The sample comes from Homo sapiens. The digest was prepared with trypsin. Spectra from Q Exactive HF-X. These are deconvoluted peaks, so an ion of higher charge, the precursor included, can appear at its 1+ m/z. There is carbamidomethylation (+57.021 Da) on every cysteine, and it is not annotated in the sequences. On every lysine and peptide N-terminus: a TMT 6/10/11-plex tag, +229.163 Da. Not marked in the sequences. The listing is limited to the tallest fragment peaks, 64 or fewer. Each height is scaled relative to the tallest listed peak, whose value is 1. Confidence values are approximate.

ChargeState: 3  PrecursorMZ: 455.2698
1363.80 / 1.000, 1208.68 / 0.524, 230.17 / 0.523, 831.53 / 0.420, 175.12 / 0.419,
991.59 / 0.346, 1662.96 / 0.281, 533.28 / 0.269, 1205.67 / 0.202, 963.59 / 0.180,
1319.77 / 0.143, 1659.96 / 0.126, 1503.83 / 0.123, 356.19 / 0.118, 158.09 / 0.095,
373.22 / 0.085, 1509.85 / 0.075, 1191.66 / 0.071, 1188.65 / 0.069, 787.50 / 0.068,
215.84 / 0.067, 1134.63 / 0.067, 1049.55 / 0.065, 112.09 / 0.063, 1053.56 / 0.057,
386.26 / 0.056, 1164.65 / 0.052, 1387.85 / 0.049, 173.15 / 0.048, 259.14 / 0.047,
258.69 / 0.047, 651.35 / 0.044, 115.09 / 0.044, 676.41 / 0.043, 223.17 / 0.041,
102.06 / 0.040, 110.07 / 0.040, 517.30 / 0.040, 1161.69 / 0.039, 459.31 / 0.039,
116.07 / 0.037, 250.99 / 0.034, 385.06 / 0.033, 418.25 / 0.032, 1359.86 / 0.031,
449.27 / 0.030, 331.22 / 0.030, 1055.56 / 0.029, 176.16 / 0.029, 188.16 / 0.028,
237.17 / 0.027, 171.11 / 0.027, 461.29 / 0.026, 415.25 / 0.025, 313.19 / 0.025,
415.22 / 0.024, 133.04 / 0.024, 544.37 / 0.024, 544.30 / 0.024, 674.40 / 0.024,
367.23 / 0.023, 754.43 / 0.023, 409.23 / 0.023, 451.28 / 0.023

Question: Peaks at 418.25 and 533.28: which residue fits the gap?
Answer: The separation is 115.03, consistent with aspartate (D) at residue mass 115.03.

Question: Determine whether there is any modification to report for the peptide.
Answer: The answer is no.

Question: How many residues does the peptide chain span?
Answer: The peptide has 8 residues.

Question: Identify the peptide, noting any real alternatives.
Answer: TSDTKPTR
Estimated probability: 0.98

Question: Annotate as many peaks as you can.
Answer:
112.09  immonium R-17
158.09  y1-17
175.12  y1
230.17  whole tag
259.14  y2-17
331.22  b1
356.19  y3-17
373.22  y3
418.25  b2
449.27  precursor-18(3+)
517.30  y7(2+)
533.28  b3
831.53  y5
963.59  a5
991.59  b5
1363.80  precursor

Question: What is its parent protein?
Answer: THO complex subunit 1 (THOC1, Q96FV9), residues 404 to 411.

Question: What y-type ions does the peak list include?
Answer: y1, y3, y5 and y7.